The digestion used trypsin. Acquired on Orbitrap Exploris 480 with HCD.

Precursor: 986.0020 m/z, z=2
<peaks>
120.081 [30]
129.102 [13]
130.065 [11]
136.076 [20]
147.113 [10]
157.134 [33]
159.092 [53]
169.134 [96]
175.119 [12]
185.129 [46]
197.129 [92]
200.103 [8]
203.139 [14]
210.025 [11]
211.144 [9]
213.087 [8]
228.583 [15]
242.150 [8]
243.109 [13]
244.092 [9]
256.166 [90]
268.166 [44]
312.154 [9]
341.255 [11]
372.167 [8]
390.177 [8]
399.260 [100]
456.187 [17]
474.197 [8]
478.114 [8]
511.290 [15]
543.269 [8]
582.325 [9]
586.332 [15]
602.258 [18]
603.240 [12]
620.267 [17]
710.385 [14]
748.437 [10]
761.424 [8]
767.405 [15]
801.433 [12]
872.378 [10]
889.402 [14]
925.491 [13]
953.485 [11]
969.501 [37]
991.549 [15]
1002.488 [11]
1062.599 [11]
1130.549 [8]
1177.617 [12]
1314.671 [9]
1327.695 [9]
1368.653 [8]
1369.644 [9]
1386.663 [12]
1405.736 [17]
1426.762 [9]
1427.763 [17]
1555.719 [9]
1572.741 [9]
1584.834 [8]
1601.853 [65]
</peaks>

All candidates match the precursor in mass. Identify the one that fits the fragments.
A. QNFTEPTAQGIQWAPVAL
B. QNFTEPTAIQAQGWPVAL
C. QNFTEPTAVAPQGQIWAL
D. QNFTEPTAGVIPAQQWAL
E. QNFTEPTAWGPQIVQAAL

B.

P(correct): 99%
Fragment annotation: {"399.260": "y4+", "159.092": "imm(W)", "185.129": "y2-H2O+", "268.166": "internal-PVA", "120.081": "imm(F)", "602.258": "b5-H2O+", "620.267": "b5+", "511.290": "internal-PTAIQ", "203.139": "y2+", "889.402": "b8+", "243.109": "b2+", "1386.663": "b13+", "603.240": "b5-NH3+", "1002.488": "b9+", "872.378": "b8-NH3+", "582.325": "internal-PTAIQA", "1369.644": "b13-NH3+", "1572.741": "b14+", "1555.719": "b14-NH3+", "1368.653": "b13-H2O+", "372.167": "b3-H2O+", "1130.549": "b10+", "474.197": "b4-NH3+", "390.177": "b3+"}